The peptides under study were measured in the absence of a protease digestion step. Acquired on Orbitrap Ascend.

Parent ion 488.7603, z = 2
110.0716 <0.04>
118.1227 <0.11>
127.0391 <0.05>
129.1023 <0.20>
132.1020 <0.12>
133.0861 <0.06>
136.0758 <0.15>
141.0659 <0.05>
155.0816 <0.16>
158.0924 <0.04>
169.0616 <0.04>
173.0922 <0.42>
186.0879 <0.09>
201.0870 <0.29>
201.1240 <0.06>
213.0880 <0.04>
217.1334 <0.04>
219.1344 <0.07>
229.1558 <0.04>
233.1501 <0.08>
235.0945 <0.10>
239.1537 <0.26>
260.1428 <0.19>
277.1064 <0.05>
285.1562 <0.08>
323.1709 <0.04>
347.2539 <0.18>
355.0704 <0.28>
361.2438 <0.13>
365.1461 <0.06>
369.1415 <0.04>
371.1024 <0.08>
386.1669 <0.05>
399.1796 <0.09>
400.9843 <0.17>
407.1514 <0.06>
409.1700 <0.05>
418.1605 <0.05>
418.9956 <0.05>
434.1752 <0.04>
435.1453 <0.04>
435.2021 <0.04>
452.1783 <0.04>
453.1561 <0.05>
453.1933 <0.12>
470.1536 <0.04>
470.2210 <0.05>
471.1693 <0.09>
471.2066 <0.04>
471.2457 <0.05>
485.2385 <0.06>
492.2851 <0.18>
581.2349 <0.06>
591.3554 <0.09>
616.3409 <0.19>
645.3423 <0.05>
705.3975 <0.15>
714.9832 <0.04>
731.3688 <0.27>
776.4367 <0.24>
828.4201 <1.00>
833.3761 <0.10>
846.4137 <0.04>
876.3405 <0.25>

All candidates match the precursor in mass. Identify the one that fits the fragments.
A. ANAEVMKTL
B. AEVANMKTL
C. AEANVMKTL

Result: C, AEANVMKTL.

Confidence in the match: near certain
Annotated peaks: 132.10 -> y1, 173.09 -> a2, 201.09 -> b2, 233.15 -> y2, 285.16 -> ANV internal, 361.24 -> y3, 369.14 -> b4-NH3, 386.17 -> b4, 485.24 -> b5, 492.29 -> y4, 591.36 -> y5, 705.40 -> y6, 776.44 -> y7